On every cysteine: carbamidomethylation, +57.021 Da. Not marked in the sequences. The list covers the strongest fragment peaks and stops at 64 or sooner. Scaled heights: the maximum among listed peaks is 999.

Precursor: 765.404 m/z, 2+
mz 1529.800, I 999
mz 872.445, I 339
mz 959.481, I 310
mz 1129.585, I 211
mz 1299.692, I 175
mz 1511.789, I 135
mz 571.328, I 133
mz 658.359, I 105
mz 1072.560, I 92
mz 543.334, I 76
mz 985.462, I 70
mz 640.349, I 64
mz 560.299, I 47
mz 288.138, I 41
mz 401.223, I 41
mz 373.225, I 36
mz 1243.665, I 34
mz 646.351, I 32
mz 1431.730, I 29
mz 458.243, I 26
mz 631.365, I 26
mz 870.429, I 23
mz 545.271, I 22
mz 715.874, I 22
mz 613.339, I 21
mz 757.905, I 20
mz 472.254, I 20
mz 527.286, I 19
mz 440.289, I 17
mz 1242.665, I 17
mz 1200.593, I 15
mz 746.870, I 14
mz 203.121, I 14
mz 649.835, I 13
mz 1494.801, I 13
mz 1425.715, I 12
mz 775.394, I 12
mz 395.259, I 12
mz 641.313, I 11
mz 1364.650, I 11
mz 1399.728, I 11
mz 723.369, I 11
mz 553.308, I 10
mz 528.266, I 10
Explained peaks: 646.35 y4, 775.39 y5 +E, 872.45 y6 +P, 959.48 y7 +S, 1072.56 y8 +L, 1129.59 y9 +G, 1242.67 y10 +L, 1299.69 y11 +G, 715.87 y12^2 +M, 288.14 b3 +VMG, 401.22 b4 +L, 458.24 b5 +G, 571.33 b6 +L, 658.36 b7 +S, 528.27 y8-NH3^2, 640.35 b7-H2O, 203.12 a2, 373.23 a4, 543.33 a6, 1529.80 prec
Rank 1: VMGLGLSPEEK[hydroxyisobutyryl]QR (high)
Theoretical neutral mass: 1528.7919 Da
Matched intensity: 82%
Backbone bonds with an ion: 9 of 12
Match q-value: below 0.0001
From protein: Apoptosis-inducing factor 1, mitochondrial (Aifm1, Q9Z0X1)
Residues: 98-110

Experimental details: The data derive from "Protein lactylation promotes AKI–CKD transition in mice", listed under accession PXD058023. Material from Mus musculus was analysed. The study asks whether protein lactylation drives the transition from acute kidney injury to chronic kidney disease in mice. Severe and moderate ischemic AKI models (35 or 25 min bilateral renal ischemia) were compared, and the lactylome of kidney tissue was profiled over time after injury. Sample details: material: kidney. The protease used was trypsin. The instrument was timsTOF Pro. Fragment m/z values are singly charged equivalents where a charge could be assigned, and as recorded otherwise.